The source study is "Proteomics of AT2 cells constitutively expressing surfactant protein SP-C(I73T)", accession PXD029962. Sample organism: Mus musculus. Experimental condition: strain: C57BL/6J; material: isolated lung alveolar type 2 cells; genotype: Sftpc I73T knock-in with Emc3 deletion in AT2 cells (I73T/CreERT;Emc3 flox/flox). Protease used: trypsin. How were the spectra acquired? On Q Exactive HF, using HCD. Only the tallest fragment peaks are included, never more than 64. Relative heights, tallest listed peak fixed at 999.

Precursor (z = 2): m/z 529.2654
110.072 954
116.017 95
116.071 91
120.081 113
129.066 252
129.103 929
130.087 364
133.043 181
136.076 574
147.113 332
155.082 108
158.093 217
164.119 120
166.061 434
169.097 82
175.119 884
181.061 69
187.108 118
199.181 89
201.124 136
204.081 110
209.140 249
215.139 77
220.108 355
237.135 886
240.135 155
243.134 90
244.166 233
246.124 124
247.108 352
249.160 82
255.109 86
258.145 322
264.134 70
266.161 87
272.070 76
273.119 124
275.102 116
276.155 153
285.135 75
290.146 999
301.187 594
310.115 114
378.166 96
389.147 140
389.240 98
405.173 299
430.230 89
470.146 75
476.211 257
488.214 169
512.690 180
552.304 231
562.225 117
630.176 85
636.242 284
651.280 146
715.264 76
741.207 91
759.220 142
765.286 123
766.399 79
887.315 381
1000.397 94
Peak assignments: 129.10 -> y1-H2O | 136.08 -> imm. Y | 130.09 -> y1-NH3 | 147.11 -> y1 | 258.15 -> y2-H2O | 552.30 -> y4 | 488.21 -> b4-H2O | 276.16 -> y2 | 651.28 -> b5-H2O | 389.15 -> b3-H2O | 275.10 -> b2-NH3 | 389.24 -> y3 | 766.40 -> y6 | 264.13 -> a2
Potential peptides:
1) QYDVYLEK, probability 0.99
Monoisotopic mass: 1056.5128 Da
Precursor mass error: +3.3 ppm
Matched intensity: 25%
Cleavages seen: 5 of 7
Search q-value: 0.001
From protein: Clusterin-associated protein 1 (Cluap1, Q8R3P7)
Residues the ladder does not order: Q1-Y2, D3-V4
Probably co-isolated: VHKEC[Carbamidomethyl]C[Carbamidomethyl]HGDLLEC[Carbamidomethyl]ADDR/4 at m/z 529.23, with 175.12 -> y1 | 237.14 -> b2 | 290.15 -> y2 | 405.17 -> y3 | 476.21 -> y4 | 636.24 -> y5 | 765.29 -> y6